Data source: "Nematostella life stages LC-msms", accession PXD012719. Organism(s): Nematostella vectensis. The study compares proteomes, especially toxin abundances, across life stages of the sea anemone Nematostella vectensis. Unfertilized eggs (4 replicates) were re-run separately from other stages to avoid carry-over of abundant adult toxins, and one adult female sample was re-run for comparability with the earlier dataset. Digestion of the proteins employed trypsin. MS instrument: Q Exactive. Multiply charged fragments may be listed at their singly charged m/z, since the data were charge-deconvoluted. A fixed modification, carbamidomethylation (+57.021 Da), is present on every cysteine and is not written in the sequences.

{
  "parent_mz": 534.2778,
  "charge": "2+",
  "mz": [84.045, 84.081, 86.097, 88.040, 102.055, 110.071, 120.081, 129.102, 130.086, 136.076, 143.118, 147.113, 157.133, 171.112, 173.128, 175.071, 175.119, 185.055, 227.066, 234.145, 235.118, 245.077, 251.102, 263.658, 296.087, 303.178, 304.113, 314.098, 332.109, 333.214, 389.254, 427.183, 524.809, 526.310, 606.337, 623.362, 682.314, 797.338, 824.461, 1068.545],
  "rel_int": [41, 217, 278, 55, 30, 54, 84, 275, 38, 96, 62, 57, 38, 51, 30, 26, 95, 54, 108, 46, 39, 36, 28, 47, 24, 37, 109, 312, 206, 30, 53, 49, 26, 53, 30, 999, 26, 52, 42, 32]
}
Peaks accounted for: 86.097 is imm. L/I, 88.040 is imm. D, 102.055 is a1, 110.071 is imm. H, 175.119 is y1, 227.066 is b2-H2O, 235.118 is internal-PH, 245.077 is b2, 263.658 is y4++, 303.178 is y5-H2O++, 304.113 is a3, 314.098 is b3-H2O, 332.109 is b3, 389.254 is y3, 427.183 is b4-H2O, 526.310 is y4, 606.337 is y5-NH3, 623.362 is y5
Sequences that fit:
1. [+42.0106]-SDSLPHTIR, 99%
Calculated monoisotopic mass: 1066.5407 Da | Precursor mass error: +0.3 ppm | Intensity explained: 65% | Bond coverage: 6 of 8 | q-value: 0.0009 | Protein match: pyridoxal 5'-phosphate synthase (glutamine hydrolyzing) (NEMVEDRAFT_v1g194582, A7SXL5) | Organism: Nematostella vectensis | Observed mass: 1066.541 Da | Residues whose order the peaks leave open: S1-D2, T7-I8